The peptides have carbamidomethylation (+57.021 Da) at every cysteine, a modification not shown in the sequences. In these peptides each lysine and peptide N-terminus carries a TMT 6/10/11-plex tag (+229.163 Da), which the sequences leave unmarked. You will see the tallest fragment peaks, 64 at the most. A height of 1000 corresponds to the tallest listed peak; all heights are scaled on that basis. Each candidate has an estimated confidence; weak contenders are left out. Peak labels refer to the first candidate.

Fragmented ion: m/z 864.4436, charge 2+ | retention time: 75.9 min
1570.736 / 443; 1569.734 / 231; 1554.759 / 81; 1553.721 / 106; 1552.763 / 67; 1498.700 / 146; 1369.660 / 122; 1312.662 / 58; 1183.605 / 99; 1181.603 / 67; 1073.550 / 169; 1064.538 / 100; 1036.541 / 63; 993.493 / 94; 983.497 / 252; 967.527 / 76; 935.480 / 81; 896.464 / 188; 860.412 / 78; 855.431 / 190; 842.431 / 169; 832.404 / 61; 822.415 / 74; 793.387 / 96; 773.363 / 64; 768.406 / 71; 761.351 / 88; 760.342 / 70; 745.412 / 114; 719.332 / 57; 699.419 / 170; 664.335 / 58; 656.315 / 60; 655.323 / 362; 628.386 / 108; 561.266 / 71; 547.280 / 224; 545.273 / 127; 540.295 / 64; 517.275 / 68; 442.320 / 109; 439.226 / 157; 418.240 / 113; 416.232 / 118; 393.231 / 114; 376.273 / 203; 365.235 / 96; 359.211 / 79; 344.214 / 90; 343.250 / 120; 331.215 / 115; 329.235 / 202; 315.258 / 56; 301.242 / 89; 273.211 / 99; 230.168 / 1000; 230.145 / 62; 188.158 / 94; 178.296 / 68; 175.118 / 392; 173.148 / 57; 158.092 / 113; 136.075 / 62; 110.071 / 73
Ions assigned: y1 at 175.118; y6 at 664.335; y8 at 822.415; y9 at 935.480; y10 at 1036.541; y11 at 1183.605; y12 at 1312.662; y13 at 1369.660; b1 at 359.211; b2 at 416.232; b3 at 545.273; b5 at 793.387; b7 at 993.493; b8 at 1064.538; y1-NH3 at 158.092; a1 at 331.215; a3 at 517.275; parent-H2O^2+ at 855.431; tag ion at 230.168
Candidates:
  EGEFTLSAMTSGIR	0.99
PTMs: only the fixed ones; Molecular formula: C71[13C]4H123N18[15N]O25S; Calculated mass: 1726.8763 Da; Intensity explained: 36%; Bonds covered: 9 of 13; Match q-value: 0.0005; Order not shown by the fragments: M9-I13

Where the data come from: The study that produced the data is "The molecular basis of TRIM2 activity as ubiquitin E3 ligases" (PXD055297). The study covers Homo sapiens and Mus musculus. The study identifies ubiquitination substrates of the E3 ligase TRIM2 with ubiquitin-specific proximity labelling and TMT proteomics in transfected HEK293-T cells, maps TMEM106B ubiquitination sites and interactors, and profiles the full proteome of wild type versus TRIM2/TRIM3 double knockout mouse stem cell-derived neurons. The sample: method: TMT isobaric labelling, high pH reversed-phase fractionation, nanoLC-MS/MS DDA; fraction: fraction 11. Protease for the digest: trypsin. MS/MS fragmentation: HCD.